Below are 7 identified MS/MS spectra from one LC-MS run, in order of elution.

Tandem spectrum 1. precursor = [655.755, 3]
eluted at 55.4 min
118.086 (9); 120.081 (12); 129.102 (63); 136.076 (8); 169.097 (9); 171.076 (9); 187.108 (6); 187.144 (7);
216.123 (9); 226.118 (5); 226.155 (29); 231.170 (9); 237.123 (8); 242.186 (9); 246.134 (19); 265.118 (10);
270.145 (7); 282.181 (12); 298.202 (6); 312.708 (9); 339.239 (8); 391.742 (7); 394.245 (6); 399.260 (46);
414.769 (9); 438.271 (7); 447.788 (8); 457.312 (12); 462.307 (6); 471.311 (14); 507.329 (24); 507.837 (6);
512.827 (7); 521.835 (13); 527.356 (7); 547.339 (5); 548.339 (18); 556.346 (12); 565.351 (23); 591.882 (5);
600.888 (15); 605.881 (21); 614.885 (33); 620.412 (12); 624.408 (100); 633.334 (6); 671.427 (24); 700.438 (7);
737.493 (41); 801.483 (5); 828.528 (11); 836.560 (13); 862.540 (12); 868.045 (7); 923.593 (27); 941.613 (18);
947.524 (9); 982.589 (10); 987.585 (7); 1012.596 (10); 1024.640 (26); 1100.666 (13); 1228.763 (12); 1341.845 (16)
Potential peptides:
* IKKGKATTITSVLPKPALV: high, 99%
Interpreted peaks:
118.086 (9) "y1"; 120.081 (12) "none"; 129.102 (63) "none"; 136.076 (8) "none"; 169.097 (9) "int(PA)"; 171.076 (9) "none"; 187.108 (6) "int(SV)"; 187.144 (7) "none";
216.123 (9) "none"; 226.118 (5) "none"; 226.155 (29) "int(PK)"; 231.170 (9) "y2"; 237.123 (8) "none"; 242.186 (9) "b2"; 246.134 (19) "none"; 265.118 (10) "none";
270.145 (7) "none"; 282.181 (12) "int(PAL)"; 298.202 (6) "none"; 312.708 (9) "y6(2+)"; 339.239 (8) "int(LPK)"; 391.742 (7) "none"; 394.245 (6) "int(PKPA)"; 399.260 (46) "y4";
414.769 (9) "b8(2+)"; 438.271 (7) "none"; 447.788 (8) "none"; 457.312 (12) "none"; 462.307 (6) "none"; 471.311 (14) "b9(2+)"; 507.329 (24) "int(PKPAL)"; 507.837 (6) "none";
512.827 (7) "y10(2+)"; 521.835 (13) "b10(2+)"; 527.356 (7) "y5"; 547.339 (5) "none"; 548.339 (18) "none"; 556.346 (12) "b11-H2O(2+)"; 565.351 (23) "b11(2+)"; 591.882 (5) "none";
600.888 (15) "none"; 605.881 (21) "b12-H2O(2+)"; 614.885 (33) "b12(2+)"; 620.412 (12) "none"; 624.408 (100) "y6"; 633.334 (6) "none"; 671.427 (24) "b13(2+)"; 700.438 (7) "none";
737.493 (41) "y7"; 801.483 (5) "none"; 828.528 (11) "b8"; 836.560 (13) "y8"; 862.540 (12) "y17(2+)"; 868.045 (7) "b17(2+)"; 923.593 (27) "y9"; 941.613 (18) "b9";
947.524 (9) "none"; 982.589 (10) "none"; 987.585 (7) "none"; 1012.596 (10) "none"; 1024.640 (26) "y10"; 1100.666 (13) "none"; 1228.763 (12) "b12"; 1341.845 (16) "b13"

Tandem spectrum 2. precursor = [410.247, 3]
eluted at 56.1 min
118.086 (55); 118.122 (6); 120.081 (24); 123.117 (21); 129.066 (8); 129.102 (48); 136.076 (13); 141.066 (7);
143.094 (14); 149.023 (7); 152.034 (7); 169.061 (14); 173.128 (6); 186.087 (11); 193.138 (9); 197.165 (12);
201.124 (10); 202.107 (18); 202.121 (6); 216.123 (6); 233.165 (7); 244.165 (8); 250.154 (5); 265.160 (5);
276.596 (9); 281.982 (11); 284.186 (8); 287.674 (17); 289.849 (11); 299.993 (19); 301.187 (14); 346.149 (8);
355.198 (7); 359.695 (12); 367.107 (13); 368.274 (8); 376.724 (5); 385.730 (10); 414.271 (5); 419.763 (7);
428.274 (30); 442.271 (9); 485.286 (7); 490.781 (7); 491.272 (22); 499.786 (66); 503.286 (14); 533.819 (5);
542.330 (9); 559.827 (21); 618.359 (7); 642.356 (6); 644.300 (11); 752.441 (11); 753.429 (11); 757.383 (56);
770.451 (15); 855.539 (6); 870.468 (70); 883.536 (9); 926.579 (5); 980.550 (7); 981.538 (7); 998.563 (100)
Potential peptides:
* KLIRDGSIDLV: fairly high, 90%
Interpreted peaks:
118.086 (55) "y1"; 118.122 (6) "none"; 120.081 (24) "none"; 123.117 (21) "none"; 129.066 (8) "none"; 129.102 (48) "none"; 136.076 (13) "none"; 141.066 (7) "none";
143.094 (14) "none"; 149.023 (7) "none"; 152.034 (7) "none"; 169.061 (14) "none"; 173.128 (6) "none"; 186.087 (11) "none"; 193.138 (9) "none"; 197.165 (12) "none";
201.124 (10) "none"; 202.107 (18) "none"; 202.121 (6) "none"; 216.123 (6) "none"; 233.165 (7) "none"; 244.165 (8) "none"; 250.154 (5) "none"; 265.160 (5) "none";
276.596 (9) "none"; 281.982 (11) "none"; 284.186 (8) "none"; 287.674 (17) "none"; 289.849 (11) "none"; 299.993 (19) "none"; 301.187 (14) "none"; 346.149 (8) "none";
355.198 (7) "none"; 359.695 (12) "none"; 367.107 (13) "none"; 368.274 (8) "none"; 376.724 (5) "b7-H2O(2+)"; 385.730 (10) "b7(2+)"; 414.271 (5) "none"; 419.763 (7) "none";
428.274 (30) "none"; 442.271 (9) "b8(2+)"; 485.286 (7) "none"; 490.781 (7) "b9-H2O(2+)"; 491.272 (22) "b9-NH3(2+)"; 499.786 (66) "b9(2+)"; 503.286 (14) "none"; 533.819 (5) "none";
542.330 (9) "none"; 559.827 (21) "none"; 618.359 (7) "none"; 642.356 (6) "none"; 644.300 (11) "none"; 752.441 (11) "b7-H2O"; 753.429 (11) "b7-NH3"; 757.383 (56) "none";
770.451 (15) "b7"; 855.539 (6) "a8"; 870.468 (70) "none"; 883.536 (9) "b8"; 926.579 (5) "none"; 980.550 (7) "b9-H2O"; 981.538 (7) "b9-NH3"; 998.563 (100) "b9"

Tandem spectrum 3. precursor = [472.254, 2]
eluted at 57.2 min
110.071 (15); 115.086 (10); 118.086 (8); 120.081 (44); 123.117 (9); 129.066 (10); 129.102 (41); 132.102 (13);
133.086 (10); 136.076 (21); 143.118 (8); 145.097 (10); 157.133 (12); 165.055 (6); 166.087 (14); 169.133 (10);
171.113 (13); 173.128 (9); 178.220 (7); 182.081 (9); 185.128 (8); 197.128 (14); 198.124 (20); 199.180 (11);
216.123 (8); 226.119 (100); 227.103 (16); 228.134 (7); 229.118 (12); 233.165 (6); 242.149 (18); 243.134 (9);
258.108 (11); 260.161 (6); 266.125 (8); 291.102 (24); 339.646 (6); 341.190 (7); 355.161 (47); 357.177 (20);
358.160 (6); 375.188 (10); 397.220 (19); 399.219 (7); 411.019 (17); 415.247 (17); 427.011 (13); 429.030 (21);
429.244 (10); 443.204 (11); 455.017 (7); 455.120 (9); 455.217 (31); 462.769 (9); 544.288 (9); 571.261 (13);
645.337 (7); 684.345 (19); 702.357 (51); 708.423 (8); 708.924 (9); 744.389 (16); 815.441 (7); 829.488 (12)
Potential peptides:
* GALGTFHQL: high, 99%
Interpreted peaks:
110.071 (15) "Imm-H"; 115.086 (10) "none"; 118.086 (8) "none"; 120.081 (44) "Imm-F"; 123.117 (9) "none"; 129.066 (10) "b2"; 129.102 (41) "none"; 132.102 (13) "y1";
133.086 (10) "none"; 136.076 (21) "none"; 143.118 (8) "none"; 145.097 (10) "none"; 157.133 (12) "none"; 165.055 (6) "none"; 166.087 (14) "none"; 169.133 (10) "none";
171.113 (13) "none"; 173.128 (9) "none"; 178.220 (7) "none"; 182.081 (9) "none"; 185.128 (8) "none"; 197.128 (14) "none"; 198.124 (20) "none"; 199.180 (11) "none";
216.123 (8) "none"; 226.119 (100) "none"; 227.103 (16) "none"; 228.134 (7) "none"; 229.118 (12) "none"; 233.165 (6) "none"; 242.149 (18) "b3"; 243.134 (9) "y2-NH3";
258.108 (11) "none"; 260.161 (6) "y2"; 266.125 (8) "none"; 291.102 (24) "none"; 339.646 (6) "none"; 341.190 (7) "none"; 355.161 (47) "none"; 357.177 (20) "none";
358.160 (6) "none"; 375.188 (10) "none"; 397.220 (19) "y3"; 399.219 (7) "y7-H2O(2+)"; 411.019 (17) "none"; 415.247 (17) "none"; 427.011 (13) "none"; 429.030 (21) "none";
429.244 (10) "none"; 443.204 (11) "int(GTFH)"; 455.017 (7) "none"; 455.120 (9) "none"; 455.217 (31) "none"; 462.769 (9) "none"; 544.288 (9) "y4"; 571.261 (13) "none";
645.337 (7) "y5"; 684.345 (19) "b7"; 702.357 (51) "y6"; 708.423 (8) "none"; 708.924 (9) "none"; 744.389 (16) "none"; 815.441 (7) "y7"; 829.488 (12) "none"

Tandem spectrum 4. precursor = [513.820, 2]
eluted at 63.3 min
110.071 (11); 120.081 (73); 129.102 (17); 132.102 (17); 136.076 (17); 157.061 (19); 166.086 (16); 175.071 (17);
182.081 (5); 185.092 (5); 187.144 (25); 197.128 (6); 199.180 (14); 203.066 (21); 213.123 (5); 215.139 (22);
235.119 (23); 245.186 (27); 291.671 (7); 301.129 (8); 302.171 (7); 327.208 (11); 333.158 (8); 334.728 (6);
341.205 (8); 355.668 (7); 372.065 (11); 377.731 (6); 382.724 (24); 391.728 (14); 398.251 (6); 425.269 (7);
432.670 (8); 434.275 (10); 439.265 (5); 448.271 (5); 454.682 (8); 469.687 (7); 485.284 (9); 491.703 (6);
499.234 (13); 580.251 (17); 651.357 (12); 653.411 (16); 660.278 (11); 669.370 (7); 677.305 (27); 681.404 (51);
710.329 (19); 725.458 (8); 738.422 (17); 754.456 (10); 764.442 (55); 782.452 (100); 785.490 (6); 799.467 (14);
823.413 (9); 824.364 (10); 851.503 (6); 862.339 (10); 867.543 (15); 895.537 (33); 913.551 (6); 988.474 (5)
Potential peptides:
* IQRSPVTLL: high, 99%
Interpreted peaks:
110.071 (11) "none"; 120.081 (73) "none"; 129.102 (17) "none"; 132.102 (17) "y1"; 136.076 (17) "none"; 157.061 (19) "none"; 166.086 (16) "none"; 175.071 (17) "none";
182.081 (5) "none"; 185.092 (5) "none"; 187.144 (25) "none"; 197.128 (6) "none"; 199.180 (14) "none"; 203.066 (21) "none"; 213.123 (5) "none"; 215.139 (22) "none";
235.119 (23) "none"; 245.186 (27) "y2"; 291.671 (7) "b5(2+)"; 301.129 (8) "none"; 302.171 (7) "none"; 327.208 (11) "none"; 333.158 (8) "none"; 334.728 (6) "none";
341.205 (8) "b6(2+)"; 355.668 (7) "none"; 372.065 (11) "none"; 377.731 (6) "none"; 382.724 (24) "b7-H2O(2+)"; 391.728 (14) "b7(2+)"; 398.251 (6) "b3"; 425.269 (7) "none";
432.670 (8) "none"; 434.275 (10) "none"; 439.265 (5) "b8-H2O(2+)"; 448.271 (5) "b8(2+)"; 454.682 (8) "none"; 469.687 (7) "none"; 485.284 (9) "b4"; 491.703 (6) "none";
499.234 (13) "none"; 580.251 (17) "none"; 651.357 (12) "none"; 653.411 (16) "a6"; 660.278 (11) "none"; 669.370 (7) "none"; 677.305 (27) "none"; 681.404 (51) "b6";
710.329 (19) "none"; 725.458 (8) "none"; 738.422 (17) "none"; 754.456 (10) "a7"; 764.442 (55) "b7-H2O"; 782.452 (100) "b7"; 785.490 (6) "y7"; 799.467 (14) "none";
823.413 (9) "none"; 824.364 (10) "none"; 851.503 (6) "none"; 862.339 (10) "none"; 867.543 (15) "a8"; 895.537 (33) "b8"; 913.551 (6) "y8"; 988.474 (5) "none"

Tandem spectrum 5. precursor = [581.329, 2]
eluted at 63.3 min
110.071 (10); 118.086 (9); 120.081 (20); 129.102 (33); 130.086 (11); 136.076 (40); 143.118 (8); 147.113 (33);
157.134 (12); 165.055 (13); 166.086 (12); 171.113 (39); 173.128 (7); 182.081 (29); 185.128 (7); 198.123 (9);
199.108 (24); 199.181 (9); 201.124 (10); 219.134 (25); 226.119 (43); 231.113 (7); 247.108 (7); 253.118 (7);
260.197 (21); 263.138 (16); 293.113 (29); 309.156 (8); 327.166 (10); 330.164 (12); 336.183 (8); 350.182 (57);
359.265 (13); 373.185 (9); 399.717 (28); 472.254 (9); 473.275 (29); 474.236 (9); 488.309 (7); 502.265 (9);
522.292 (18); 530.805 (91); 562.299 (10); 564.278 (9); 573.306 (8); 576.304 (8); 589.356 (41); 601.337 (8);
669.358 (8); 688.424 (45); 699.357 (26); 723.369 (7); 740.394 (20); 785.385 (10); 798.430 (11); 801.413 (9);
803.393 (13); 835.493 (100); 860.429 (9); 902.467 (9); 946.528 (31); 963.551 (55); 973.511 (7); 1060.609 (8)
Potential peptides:
* TPQFVTEVIK: high, 99%
Interpreted peaks:
110.071 (10) "none"; 118.086 (9) "none"; 120.081 (20) "Imm-F"; 129.102 (33) "y1-H2O"; 130.086 (11) "y1-NH3"; 136.076 (40) "none"; 143.118 (8) "none"; 147.113 (33) "y1";
157.134 (12) "none"; 165.055 (13) "none"; 166.086 (12) "none"; 171.113 (39) "a2"; 173.128 (7) "int(VT-CO)"; 182.081 (29) "none"; 185.128 (7) "none"; 198.123 (9) "int(PQ-CO)";
199.108 (24) "b2"; 199.181 (9) "none"; 201.124 (10) "int(VT)"; 219.134 (25) "none"; 226.119 (43) "int(PQ)"; 231.113 (7) "none"; 247.108 (7) "none"; 253.118 (7) "none";
260.197 (21) "y2"; 263.138 (16) "none"; 293.113 (29) "none"; 309.156 (8) "b3-H2O"; 327.166 (10) "b3"; 330.164 (12) "int(VTE)"; 336.183 (8) "none"; 350.182 (57) "none";
359.265 (13) "y3"; 373.185 (9) "int(PQF)"; 399.717 (28) "none"; 472.254 (9) "int(PQFV)"; 473.275 (29) "y8-H2O(2+)"; 474.236 (9) "b4"; 488.309 (7) "y4"; 502.265 (9) "none";
522.292 (18) "y9-NH3(2+)"; 530.805 (91) "y9(2+)"; 562.299 (10) "none"; 564.278 (9) "none"; 573.306 (8) "b5"; 576.304 (8) "none"; 589.356 (41) "y5"; 601.337 (8) "none";
669.358 (8) "none"; 688.424 (45) "y6"; 699.357 (26) "none"; 723.369 (7) "none"; 740.394 (20) "none"; 785.385 (10) "b7-H2O"; 798.430 (11) "none"; 801.413 (9) "none";
803.393 (13) "b7"; 835.493 (100) "y7"; 860.429 (9) "none"; 902.467 (9) "b8"; 946.528 (31) "y8-NH3"; 963.551 (55) "y8"; 973.511 (7) "none"; 1060.609 (8) "y9"

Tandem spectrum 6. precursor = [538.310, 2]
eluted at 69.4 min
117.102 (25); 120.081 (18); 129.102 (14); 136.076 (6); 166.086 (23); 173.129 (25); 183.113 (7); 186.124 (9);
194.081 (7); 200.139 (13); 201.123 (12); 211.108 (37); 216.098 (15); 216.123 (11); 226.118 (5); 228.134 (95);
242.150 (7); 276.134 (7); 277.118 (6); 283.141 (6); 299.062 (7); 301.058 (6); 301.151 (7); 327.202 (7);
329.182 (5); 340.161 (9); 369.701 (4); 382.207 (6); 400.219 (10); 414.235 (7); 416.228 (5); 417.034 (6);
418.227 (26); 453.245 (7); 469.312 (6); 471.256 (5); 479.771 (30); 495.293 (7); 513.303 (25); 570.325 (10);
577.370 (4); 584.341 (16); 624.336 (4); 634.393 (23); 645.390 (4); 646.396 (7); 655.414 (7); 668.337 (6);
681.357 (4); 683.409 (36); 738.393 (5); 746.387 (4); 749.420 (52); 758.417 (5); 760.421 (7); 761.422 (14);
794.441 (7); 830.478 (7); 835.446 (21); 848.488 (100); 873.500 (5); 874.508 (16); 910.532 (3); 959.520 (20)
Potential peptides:
* VQVDGKIGLF: high, 99%
Interpreted peaks:
117.102 (25) "none"; 120.081 (18) "Imm-F"; 129.102 (14) "none"; 136.076 (6) "none"; 166.086 (23) "y1"; 173.129 (25) "none"; 183.113 (7) "none"; 186.124 (9) "int(GK)";
194.081 (7) "none"; 200.139 (13) "a2"; 201.123 (12) "none"; 211.108 (37) "b2-NH3"; 216.098 (15) "none"; 216.123 (11) "none"; 226.118 (5) "none"; 228.134 (95) "b2";
242.150 (7) "none"; 276.134 (7) "none"; 277.118 (6) "none"; 283.141 (6) "none"; 299.062 (7) "none"; 301.058 (6) "none"; 301.151 (7) "int(DGK)"; 327.202 (7) "b3";
329.182 (5) "none"; 340.161 (9) "none"; 369.701 (4) "none"; 382.207 (6) "none"; 400.219 (10) "int(VDGK)"; 414.235 (7) "int(DGKI)"; 416.228 (5) "none"; 417.034 (6) "none";
418.227 (26) "none"; 453.245 (7) "none"; 469.312 (6) "none"; 471.256 (5) "none"; 479.771 (30) "y9-H2O(2+)"; 495.293 (7) "none"; 513.303 (25) "none"; 570.325 (10) "none";
577.370 (4) "y5"; 584.341 (16) "none"; 624.336 (4) "none"; 634.393 (23) "y6"; 645.390 (4) "none"; 646.396 (7) "none"; 655.414 (7) "none"; 668.337 (6) "none";
681.357 (4) "none"; 683.409 (36) "none"; 738.393 (5) "none"; 746.387 (4) "none"; 749.420 (52) "y7"; 758.417 (5) "none"; 760.421 (7) "none"; 761.422 (14) "none";
794.441 (7) "none"; 830.478 (7) "y8-H2O"; 835.446 (21) "none"; 848.488 (100) "y8"; 873.500 (5) "none"; 874.508 (16) "none"; 910.532 (3) "b9"; 959.520 (20) "y9-NH3"

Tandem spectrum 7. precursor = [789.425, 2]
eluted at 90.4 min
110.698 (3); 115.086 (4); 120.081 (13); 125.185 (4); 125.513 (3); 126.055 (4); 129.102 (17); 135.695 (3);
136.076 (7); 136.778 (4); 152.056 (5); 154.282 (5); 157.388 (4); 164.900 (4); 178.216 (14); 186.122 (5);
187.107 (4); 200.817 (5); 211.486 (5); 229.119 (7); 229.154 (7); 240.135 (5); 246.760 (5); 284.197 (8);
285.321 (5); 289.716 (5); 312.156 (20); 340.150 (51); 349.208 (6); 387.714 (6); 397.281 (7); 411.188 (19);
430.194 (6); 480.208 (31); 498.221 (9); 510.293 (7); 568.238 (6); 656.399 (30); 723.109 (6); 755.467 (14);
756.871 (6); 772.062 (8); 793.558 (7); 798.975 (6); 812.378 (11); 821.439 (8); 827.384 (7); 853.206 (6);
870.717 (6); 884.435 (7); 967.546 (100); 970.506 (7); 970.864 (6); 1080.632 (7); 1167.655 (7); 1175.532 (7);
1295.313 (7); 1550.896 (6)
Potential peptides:
* [-17.0265]-QEVASLPDVPADLLK: fairly high, 90%
Interpreted peaks:
110.698 (3) "none"; 115.086 (4) "none"; 120.081 (13) "none"; 125.185 (4) "none"; 125.513 (3) "none"; 126.055 (4) "none"; 129.102 (17) "y1-H2O"; 135.695 (3) "none";
136.076 (7) "none"; 136.778 (4) "none"; 152.056 (5) "none"; 154.282 (5) "none"; 157.388 (4) "none"; 164.900 (4) "none"; 178.216 (14) "none"; 186.122 (5) "none";
187.107 (4) "none"; 200.817 (5) "none"; 211.486 (5) "none"; 229.119 (7) "int(EV)"; 229.154 (7) "none"; 240.135 (5) "none"; 246.760 (5) "none"; 284.197 (8) "none";
285.321 (5) "none"; 289.716 (5) "none"; 312.156 (20) "a3"; 340.150 (51) "b3"; 349.208 (6) "none"; 387.714 (6) "none"; 397.281 (7) "none"; 411.188 (19) "b4";
430.194 (6) "none"; 480.208 (31) "b5-H2O"; 498.221 (9) "b5"; 510.293 (7) "int(PADLL)"; 568.238 (6) "none"; 656.399 (30) "y6"; 723.109 (6) "none"; 755.467 (14) "y7";
756.871 (6) "none"; 772.062 (8) "none"; 793.558 (7) "none"; 798.975 (6) "none"; 812.378 (11) "none"; 821.439 (8) "none"; 827.384 (7) "none"; 853.206 (6) "none";
870.717 (6) "none"; 884.435 (7) "none"; 967.546 (100) "y9"; 970.506 (7) "none"; 970.864 (6) "none"; 1080.632 (7) "y10"; 1167.655 (7) "y11"; 1175.532 (7) "none";
1295.313 (7) "none"; 1550.896 (6) "none"

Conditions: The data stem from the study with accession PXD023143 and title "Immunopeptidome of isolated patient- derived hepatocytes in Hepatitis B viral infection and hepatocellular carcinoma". Source organism: Homo sapiens. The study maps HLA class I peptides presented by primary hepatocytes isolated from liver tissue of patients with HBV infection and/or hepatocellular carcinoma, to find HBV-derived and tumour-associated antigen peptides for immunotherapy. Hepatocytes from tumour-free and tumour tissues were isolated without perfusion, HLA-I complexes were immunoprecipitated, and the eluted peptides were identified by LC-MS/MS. Recorded for this sample: extract: HLA-I bound peptides (immunoprecipitation). These are peptides measured without any protease digest. How were the spectra acquired? On Orbitrap Fusion Lumos, using HCD.